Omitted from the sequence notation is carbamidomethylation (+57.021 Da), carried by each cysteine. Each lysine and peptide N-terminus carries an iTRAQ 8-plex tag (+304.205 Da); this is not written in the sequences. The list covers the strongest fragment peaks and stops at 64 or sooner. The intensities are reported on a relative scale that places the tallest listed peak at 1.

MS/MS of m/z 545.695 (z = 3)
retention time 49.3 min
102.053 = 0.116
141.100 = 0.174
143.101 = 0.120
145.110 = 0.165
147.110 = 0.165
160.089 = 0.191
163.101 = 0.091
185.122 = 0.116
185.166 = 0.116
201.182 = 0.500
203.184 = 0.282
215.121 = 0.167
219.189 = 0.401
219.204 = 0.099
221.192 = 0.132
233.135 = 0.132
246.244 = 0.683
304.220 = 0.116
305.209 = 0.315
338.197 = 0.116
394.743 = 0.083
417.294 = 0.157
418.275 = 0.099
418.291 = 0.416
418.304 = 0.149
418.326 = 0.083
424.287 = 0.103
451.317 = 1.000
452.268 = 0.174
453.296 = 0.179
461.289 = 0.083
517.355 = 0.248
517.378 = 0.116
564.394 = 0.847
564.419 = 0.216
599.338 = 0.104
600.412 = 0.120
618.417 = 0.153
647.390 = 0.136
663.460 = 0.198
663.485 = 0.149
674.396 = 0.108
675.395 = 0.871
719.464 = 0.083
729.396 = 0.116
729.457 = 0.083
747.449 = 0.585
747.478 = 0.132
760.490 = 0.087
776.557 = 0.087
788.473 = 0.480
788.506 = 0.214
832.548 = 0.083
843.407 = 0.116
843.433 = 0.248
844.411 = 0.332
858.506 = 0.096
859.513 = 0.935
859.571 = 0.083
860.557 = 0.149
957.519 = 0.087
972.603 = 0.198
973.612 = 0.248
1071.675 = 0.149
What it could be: {"LQELALVLK": "very strong, 99%"}
PTMs: only the fixed ones; Explained intensity: 39%; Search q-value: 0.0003; From protein: Transmembrane protein 120A (Tmem120a, Q8C1E7); Organism: Mus musculus; Neutral mass: 1634.063 Da; Stretches of unproven order: Q2-E3
Annotation:
| m/z | ion |
|---|---|
| 102.053 | imm(E) |
| 305.209 | tag ion |
| 418.291 | b1+ |
| 451.317 | y1+ |
| 564.394 | y2+ |
| 647.390 | a3+ |
| 663.460 | y3+ |
| 675.395 | b3+ |
| 776.557 | y4+ |
| 788.473 | b4+ |
| 859.513 | b5+ |
| 972.603 | b6+ |
| 1071.675 | b7+ |

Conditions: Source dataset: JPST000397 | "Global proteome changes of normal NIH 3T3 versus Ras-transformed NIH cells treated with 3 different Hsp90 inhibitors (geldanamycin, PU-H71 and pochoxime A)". Organism: Mus musculus. Experimental condition: material: cultured fibroblast cells; time: 24 h treatment; medium: DMEM with 10% fetal bovine serum; mixed in run: normal NIH-3T3 and Ras-transformed NIH-3T3 cells treated with vehicle (DMSO), geldanamycin, PU-H71 or pochoxime A. Enzyme: trypsin. What were the spectra measured on? TripleTOF 5600.